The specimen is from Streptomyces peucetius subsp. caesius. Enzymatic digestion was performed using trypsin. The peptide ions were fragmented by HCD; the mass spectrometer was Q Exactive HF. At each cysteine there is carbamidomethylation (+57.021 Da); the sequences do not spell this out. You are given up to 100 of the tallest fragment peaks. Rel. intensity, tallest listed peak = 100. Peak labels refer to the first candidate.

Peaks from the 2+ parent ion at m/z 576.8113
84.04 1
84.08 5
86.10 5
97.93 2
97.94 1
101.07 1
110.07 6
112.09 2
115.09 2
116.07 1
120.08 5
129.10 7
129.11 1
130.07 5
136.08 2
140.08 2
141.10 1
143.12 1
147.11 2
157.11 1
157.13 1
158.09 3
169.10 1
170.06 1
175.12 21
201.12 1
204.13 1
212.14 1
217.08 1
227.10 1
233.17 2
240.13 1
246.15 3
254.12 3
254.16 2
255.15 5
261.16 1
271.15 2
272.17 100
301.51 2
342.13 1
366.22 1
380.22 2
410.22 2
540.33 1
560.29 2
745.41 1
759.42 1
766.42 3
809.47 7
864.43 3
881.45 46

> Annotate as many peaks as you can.
immonium E-H2O 84.04, immonium L/I 86.10, immonium R-NH3 112.09, immonium R 129.11, y1-H2O 157.11, y1-NH3 158.09, y1 175.12, internal PE 227.10, b2-NH3 254.12, y2-H2O 254.16, y2-NH3 255.15, b2 271.15, y2 272.17, internal PED 342.13, b4-NH3 410.22, b5 540.33, b7 766.42, b8-NH3 864.43, b8 881.45

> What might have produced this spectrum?
NRVGLPEDPR
How sure: very high

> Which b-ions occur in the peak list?
b2, b5, b7 and b8.

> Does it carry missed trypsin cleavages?
Uncut after R2; total 1.

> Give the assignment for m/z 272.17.
That peak, m/z 272.17, is y2: the last 2 residues (PR), charge 1+.